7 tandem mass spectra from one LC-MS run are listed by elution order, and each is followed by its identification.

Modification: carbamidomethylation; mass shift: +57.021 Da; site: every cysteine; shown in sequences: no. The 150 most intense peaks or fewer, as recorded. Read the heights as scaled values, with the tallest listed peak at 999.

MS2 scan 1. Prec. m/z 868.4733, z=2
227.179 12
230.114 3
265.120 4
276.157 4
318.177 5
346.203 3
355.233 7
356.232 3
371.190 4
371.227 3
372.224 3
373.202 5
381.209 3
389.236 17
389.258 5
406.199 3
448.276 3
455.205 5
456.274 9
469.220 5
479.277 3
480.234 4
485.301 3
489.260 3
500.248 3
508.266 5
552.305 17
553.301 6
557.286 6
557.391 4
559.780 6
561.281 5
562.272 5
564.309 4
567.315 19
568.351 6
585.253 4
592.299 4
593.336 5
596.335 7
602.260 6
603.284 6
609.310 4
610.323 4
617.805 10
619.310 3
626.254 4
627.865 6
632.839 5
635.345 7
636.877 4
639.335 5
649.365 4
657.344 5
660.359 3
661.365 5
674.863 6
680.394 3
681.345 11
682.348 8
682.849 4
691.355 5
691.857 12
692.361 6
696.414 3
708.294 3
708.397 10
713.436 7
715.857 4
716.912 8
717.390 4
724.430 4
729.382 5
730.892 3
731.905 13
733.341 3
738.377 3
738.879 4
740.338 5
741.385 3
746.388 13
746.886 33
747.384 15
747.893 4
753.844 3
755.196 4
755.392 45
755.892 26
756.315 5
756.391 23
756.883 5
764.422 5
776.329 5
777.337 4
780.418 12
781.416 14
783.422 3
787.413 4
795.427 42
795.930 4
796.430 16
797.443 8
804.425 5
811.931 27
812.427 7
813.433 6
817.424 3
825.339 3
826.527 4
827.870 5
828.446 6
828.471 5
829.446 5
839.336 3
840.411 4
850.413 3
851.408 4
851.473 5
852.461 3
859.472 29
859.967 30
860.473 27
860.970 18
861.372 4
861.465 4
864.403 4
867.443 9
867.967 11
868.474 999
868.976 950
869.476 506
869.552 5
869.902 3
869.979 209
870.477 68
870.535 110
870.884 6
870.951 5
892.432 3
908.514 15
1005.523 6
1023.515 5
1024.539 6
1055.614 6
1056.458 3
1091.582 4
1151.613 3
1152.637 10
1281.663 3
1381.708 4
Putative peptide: LIQTEKDKVEYLEK (prob. 99%)
Labelled peaks: b2 at 227.179; y2 at 276.157; b3 at 355.233; y3-18 at 371.227; internal-KDK at 372.224; y3 at 389.236; internal-EYL at 406.199; b4 at 456.274; y4 at 552.305; b5-18 at 567.315; y5 at 681.345; y5+i at 682.348; y11^2 at 691.355; b12^2 at 730.892; y12-18^2 at 746.388; y12-17^2 at 746.886; y12-17^2+i at 747.384; y12^2 at 755.392; y12^2+i at 755.892; y12^2+2i at 756.391; y6 at 780.418; b13^2 at 795.427; b13^2+i at 795.930; y13^2 at 811.931; y13^2+i at 812.427; b7 at 828.446; b7+i at 829.446; prec-18^2 at 859.472; prec-18^2+i at 859.967; prec-18^2+2i at 860.473; prec-18^2+3i at 860.970; prec^2 at 868.474; prec^2+i at 868.976; prec^2+2i at 869.476; prec^2+3i at 869.979; y7 at 908.514; y8-18 at 1005.523; y8 at 1023.515; b9 at 1055.614; y9 at 1151.613; y11 at 1381.708

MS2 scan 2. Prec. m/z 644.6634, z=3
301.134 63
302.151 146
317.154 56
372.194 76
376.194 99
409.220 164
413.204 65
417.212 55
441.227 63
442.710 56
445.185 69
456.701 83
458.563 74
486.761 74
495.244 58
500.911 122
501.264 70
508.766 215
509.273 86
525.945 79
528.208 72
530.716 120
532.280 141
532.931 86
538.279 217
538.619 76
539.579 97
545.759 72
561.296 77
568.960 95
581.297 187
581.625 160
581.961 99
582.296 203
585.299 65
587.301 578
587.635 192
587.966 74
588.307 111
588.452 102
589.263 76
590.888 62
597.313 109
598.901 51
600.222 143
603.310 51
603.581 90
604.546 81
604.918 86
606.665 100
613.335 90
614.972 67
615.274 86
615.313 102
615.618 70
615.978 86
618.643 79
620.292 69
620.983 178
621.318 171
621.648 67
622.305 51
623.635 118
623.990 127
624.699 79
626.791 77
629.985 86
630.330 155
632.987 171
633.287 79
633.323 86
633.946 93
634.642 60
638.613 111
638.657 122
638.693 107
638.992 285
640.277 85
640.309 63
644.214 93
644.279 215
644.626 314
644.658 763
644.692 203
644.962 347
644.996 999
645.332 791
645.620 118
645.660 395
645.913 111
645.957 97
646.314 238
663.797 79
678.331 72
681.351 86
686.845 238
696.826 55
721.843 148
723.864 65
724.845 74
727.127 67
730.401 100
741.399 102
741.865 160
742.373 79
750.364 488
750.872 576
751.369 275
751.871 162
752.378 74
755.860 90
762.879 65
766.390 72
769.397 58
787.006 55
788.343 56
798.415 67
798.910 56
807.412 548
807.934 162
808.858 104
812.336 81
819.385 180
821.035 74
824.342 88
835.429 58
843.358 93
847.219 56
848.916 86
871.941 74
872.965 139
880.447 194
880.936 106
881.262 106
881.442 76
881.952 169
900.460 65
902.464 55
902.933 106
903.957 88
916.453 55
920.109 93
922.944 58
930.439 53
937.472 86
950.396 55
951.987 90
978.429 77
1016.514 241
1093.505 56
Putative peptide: ATFLGAHAFPTHYKENK (prob. 90%)
Labelled peaks: b3-18 at 302.151; y3-18 at 372.194; b8-18^2 at 376.194; internal-AFPT at 417.212; y4-17 at 501.264; y8^2 at 508.766; y14^3 at 538.279; b6 at 561.296; y9^2 at 582.296; y15^3 at 587.301; y15^3+i at 587.635; y15^3+2i at 587.966; y16^3 at 620.983; y16^3+i at 621.318; y16^3+2i at 621.648; prec-18^3 at 638.657; prec-17^3 at 638.992; prec^3 at 644.658; prec^3+i at 644.996; prec^3+2i at 645.332; y5 at 681.351; a8 at 741.399; y13-17^2 at 741.865; y13-17^2+i at 742.373; y13^2 at 750.364; y13^2+i at 750.872; y13^2+2i at 751.369; y13^2+3i at 751.871; b14-18^2 at 762.879; b8 at 769.397; y14-17^2 at 798.415; y14-17^2+i at 798.910; y15-17^2 at 871.941; y15^2 at 880.447; b9 at 916.453; y8 at 1016.514

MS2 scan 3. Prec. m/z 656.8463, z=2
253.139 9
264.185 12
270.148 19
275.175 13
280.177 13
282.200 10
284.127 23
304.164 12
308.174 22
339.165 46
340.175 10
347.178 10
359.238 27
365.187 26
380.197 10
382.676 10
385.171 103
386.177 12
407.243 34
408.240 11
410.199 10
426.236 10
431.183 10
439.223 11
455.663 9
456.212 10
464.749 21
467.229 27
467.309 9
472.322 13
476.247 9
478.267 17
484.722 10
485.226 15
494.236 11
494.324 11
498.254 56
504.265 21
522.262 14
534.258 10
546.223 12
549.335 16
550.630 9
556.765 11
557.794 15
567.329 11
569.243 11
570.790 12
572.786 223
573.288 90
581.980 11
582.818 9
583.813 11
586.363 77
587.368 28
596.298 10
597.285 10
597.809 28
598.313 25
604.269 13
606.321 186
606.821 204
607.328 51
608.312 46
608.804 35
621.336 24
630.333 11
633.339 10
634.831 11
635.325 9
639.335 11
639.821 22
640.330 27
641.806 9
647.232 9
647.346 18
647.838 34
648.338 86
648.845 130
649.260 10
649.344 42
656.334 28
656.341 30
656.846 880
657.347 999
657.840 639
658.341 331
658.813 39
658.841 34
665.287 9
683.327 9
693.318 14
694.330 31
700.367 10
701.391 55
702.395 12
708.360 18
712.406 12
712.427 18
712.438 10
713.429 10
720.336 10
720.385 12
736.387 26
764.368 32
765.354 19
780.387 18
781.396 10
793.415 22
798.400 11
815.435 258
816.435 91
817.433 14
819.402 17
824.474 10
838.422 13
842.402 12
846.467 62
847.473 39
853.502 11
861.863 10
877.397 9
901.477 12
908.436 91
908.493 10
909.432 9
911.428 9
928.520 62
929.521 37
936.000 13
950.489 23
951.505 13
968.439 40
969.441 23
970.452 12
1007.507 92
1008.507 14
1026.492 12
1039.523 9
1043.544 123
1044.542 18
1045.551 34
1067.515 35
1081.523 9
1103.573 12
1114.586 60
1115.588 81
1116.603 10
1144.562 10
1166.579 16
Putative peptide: TPADINDNIALR (prob. 99%)
Labelled peaks: y3 at 359.238; b4 at 385.171; b4+i at 386.177; y4 at 472.322; b5 at 498.254; y10^2 at 557.794; y5 at 586.363; y5+i at 587.368; y11-17^2 at 597.809; y11-17^2+i at 598.313; y11^2 at 606.321; y11^2+i at 606.821; y11^2+2i at 607.328; prec-18^2 at 647.838; prec^2 at 656.846; prec^2+i at 657.347; y6 at 701.391; y6+i at 702.395; y7-17 at 798.400; y7 at 815.435; y7+i at 816.435; y7+2i at 817.433; y8 at 928.520; y8+i at 929.521; y9 at 1043.544; y9+i at 1044.542; y10 at 1114.586; y10+i at 1115.588
Likely interfering peptide: VAHVDVSEIMSK/2 at m/z 657.84, with y3 at 365.187; y4 at 478.267; b5 at 522.262; b6 at 621.336; b7 at 708.360; y7 at 793.415; y8 at 908.436; b9 at 950.489; y9 at 1007.507; y10 at 1144.562

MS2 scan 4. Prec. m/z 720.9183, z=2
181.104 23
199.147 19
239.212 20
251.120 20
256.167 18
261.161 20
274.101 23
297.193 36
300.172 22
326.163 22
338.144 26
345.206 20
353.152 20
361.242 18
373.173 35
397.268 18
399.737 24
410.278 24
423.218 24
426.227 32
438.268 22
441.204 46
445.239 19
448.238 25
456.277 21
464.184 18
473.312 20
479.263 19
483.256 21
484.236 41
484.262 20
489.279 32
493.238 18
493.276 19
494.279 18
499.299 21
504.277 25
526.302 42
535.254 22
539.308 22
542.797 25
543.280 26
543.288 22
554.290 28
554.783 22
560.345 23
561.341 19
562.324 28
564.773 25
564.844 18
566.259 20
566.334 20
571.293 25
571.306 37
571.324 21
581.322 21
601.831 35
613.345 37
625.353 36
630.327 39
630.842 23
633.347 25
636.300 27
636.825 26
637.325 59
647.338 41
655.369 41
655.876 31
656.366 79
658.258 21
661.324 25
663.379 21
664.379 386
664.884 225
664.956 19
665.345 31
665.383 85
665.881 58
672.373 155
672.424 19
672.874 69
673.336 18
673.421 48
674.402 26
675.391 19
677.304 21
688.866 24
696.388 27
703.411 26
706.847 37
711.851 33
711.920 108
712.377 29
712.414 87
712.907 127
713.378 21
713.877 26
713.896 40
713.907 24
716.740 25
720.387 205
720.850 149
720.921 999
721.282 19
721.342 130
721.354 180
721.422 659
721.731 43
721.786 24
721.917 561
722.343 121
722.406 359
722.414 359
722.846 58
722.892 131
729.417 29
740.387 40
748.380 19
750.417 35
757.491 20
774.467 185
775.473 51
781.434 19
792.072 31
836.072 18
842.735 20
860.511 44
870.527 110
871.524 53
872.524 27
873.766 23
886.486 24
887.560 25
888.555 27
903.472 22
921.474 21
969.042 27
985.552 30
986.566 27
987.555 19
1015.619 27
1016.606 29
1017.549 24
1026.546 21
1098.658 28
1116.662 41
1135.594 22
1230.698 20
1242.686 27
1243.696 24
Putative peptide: VVGSIDPVLLSDVK (prob. 90%)
Labelled peaks: b3 at 256.167; b5-18 at 438.268; y4 at 448.238; b5 at 456.277; y9^2 at 493.276; b6 at 571.306; y6 at 674.402; prec^2 at 720.921; y8 at 870.527; y8+i at 871.524; y8+2i at 872.524; y9 at 985.552; y12 at 1242.686; y12+i at 1243.696

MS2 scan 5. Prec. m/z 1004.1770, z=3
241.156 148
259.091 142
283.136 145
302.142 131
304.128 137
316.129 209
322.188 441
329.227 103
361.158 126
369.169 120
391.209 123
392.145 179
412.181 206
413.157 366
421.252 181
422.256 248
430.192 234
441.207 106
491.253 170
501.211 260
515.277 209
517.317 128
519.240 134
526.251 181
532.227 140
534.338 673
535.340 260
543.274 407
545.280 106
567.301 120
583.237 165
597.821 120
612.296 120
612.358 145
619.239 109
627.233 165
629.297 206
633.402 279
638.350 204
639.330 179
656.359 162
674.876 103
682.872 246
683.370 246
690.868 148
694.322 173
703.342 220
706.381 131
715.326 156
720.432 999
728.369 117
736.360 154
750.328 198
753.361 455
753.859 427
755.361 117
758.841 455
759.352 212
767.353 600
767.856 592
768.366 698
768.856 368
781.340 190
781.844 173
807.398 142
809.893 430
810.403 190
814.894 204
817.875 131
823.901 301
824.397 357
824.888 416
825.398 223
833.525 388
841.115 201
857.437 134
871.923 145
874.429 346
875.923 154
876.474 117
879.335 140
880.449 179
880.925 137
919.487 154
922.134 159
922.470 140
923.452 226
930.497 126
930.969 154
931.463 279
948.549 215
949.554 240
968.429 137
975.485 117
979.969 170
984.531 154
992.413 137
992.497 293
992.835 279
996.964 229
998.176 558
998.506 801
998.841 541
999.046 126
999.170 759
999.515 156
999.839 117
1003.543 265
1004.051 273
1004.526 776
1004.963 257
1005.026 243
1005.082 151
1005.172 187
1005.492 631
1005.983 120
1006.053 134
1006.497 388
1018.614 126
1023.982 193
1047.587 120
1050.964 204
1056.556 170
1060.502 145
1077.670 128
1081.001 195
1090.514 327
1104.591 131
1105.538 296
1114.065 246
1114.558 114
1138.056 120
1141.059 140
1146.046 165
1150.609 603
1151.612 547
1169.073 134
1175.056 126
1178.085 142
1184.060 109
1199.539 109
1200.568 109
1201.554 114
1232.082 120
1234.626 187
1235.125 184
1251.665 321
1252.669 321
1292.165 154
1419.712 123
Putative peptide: QTAEILENDKDFELLTDSDLSVLVFR (prob. 99%)
Labelled peaks: b3-18 at 283.136; y2 at 322.188; internal-DFE at 392.145; b4-18 at 412.181; y3 at 421.252; b4 at 430.192; a5 at 515.277; y4-17 at 517.317; b5-17 at 526.251; y4 at 534.338; y4+i at 535.340; b5 at 543.274; y10-17^2 at 567.301; b11^2 at 629.297; y5 at 633.402; b6-18 at 638.350; b6-17 at 639.330; b6 at 656.359; y12^2 at 682.872; y12^2+i at 683.370; b12-17^2 at 694.322; y6 at 720.432; b13-17^2 at 758.841; b13^2 at 767.353; b13^2+i at 767.856; b7-17 at 768.366; b14-18^2 at 814.894; b14^2 at 823.901; b14^2+i at 824.397; y7 at 833.525; b15-17^2 at 871.923; b15^2 at 880.449; b16^2 at 930.969; b16^2+i at 931.463; y8 at 948.549; y8+i at 949.554; b17-17^2 at 979.969; prec-18^3 at 998.176; prec-18^3+i at 998.506; prec-18^3+2i at 998.841; y17^2 at 999.046; prec-18^3+3i at 999.170; y18^2 at 1056.556; b19-17^2 at 1081.001; b20^2 at 1146.046; y10 at 1150.609; y10+i at 1151.612; y20-18^2 at 1169.073; y20^2 at 1178.085; y21^2 at 1234.626; y21^2+i at 1235.125; y11 at 1251.665; y11+i at 1252.669

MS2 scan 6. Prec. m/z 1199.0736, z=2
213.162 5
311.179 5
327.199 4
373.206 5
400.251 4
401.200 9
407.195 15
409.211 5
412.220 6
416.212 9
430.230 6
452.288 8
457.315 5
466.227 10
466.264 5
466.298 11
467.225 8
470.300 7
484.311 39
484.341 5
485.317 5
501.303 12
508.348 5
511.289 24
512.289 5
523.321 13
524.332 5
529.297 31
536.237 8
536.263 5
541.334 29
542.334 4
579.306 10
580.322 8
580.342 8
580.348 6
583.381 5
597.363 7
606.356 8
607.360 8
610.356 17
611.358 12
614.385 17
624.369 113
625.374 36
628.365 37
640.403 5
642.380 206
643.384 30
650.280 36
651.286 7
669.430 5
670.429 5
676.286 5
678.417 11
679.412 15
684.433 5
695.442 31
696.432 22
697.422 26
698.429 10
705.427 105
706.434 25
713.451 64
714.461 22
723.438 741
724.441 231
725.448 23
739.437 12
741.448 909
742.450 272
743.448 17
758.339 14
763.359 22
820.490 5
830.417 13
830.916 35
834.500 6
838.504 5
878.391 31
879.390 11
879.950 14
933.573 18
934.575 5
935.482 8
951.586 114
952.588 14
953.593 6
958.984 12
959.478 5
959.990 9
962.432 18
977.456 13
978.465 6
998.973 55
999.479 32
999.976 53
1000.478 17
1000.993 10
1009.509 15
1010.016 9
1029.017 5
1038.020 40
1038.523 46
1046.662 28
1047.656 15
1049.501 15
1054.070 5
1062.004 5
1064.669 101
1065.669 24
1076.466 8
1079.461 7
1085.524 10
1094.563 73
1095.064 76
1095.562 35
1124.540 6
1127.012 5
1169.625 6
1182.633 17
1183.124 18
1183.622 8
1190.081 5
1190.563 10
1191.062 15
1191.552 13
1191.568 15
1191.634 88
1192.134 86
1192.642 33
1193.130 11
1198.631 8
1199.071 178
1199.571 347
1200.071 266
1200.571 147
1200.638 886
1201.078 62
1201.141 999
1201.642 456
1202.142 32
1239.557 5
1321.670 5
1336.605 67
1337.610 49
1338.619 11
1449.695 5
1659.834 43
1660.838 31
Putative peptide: IDATPMEGFNPAAFNEILGFDK (prob. 90%)
Labelled peaks: a4 at 373.206; b4 at 401.200; y3 at 409.211; y4 at 466.227; y5 at 579.306; b7 at 758.339; y8 at 935.482; b9 at 962.432; y18^2 at 998.973; y18^2+i at 999.479; y18^2+2i at 999.976; y18^2+3i at 1000.478; y19^2 at 1049.501; b10 at 1076.466; prec-18^2 at 1190.081; prec-17^2 at 1190.563; prec-17^2+i at 1191.062; prec-17^2+2i at 1191.568; prec^2 at 1199.071; prec^2+i at 1199.571; prec^2+2i at 1200.071; prec^2+3i at 1200.571; y12 at 1321.670

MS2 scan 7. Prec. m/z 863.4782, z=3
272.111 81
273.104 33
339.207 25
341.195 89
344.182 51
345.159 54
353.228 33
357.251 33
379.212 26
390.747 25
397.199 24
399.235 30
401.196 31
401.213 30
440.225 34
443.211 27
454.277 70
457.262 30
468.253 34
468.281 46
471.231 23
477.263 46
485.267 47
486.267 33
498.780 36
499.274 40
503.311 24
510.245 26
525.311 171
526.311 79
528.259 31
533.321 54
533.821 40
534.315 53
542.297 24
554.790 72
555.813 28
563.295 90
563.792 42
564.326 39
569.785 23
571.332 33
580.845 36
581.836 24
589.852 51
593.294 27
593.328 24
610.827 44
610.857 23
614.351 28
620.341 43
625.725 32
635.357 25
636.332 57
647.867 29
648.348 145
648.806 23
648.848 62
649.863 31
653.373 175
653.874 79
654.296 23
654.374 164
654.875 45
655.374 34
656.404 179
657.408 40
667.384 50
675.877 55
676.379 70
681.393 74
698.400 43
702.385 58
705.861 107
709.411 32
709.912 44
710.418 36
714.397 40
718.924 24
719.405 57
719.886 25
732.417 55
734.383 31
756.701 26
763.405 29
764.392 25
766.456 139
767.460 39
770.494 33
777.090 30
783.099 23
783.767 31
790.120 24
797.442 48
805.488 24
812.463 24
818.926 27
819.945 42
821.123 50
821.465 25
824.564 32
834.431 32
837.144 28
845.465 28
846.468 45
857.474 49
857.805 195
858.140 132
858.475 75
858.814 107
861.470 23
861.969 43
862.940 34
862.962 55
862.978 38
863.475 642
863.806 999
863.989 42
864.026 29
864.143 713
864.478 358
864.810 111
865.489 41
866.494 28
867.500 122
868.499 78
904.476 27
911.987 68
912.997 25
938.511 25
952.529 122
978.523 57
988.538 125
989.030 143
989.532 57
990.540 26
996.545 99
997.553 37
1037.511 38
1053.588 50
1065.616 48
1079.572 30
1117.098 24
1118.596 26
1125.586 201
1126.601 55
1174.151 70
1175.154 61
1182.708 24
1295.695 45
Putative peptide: ELLEKPIELLDGIEETLQALHGK (prob. 99%)
Labelled peaks: y3 at 341.195; internal-ETL at 344.182; y4 at 454.277; a4 at 457.262; b8-17^2 at 468.253; internal-LEKP at 468.281; b4 at 485.267; y9^2 at 498.780; y5 at 525.311; y5+i at 526.311; b9^2 at 533.321; b9^2+i at 533.821; y10-17^2 at 554.790; y10^2 at 563.295; y10^2+i at 563.792; b10-18^2 at 580.845; b10^2 at 589.852; y11-18^2 at 610.827; y12^2 at 648.348; y12^2+i at 648.848; y6 at 653.373; b12^2 at 675.877; b12^2+i at 676.379; y13^2 at 705.861; b13^2 at 732.417; y7 at 766.456; y7+i at 767.460; b7-18 at 805.488; prec-18^3 at 857.474; prec-17^3 at 857.805; prec-17^3+i at 858.140; prec-17^3+2i at 858.475; prec-17^3+3i at 858.814; b15^2 at 861.470; b15^2+i at 861.969; prec^3 at 863.475; prec^3+i at 863.806; prec^3+2i at 864.143; prec^3+3i at 864.478; y8 at 867.500; y8+i at 868.499; b16^2 at 911.987; b8 at 952.529; y9-18 at 978.523; y18^2 at 988.538; y9 at 996.545; y9+i at 997.553; b9 at 1065.616; y20^2 at 1117.098; y10 at 1125.586; y12 at 1295.695

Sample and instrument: The sample was taken from Flavobacterium sp. F52. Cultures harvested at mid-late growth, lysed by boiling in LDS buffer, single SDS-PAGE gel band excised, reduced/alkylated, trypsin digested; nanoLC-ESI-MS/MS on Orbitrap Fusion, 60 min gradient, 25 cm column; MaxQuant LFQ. Sample conditions: strain: DSM2064 (UW101); material: whole cells; medium: minimal A medium with xyloglucan. The proteins had been digested by trypsin. The mass spectrometer was Orbitrap Fusion.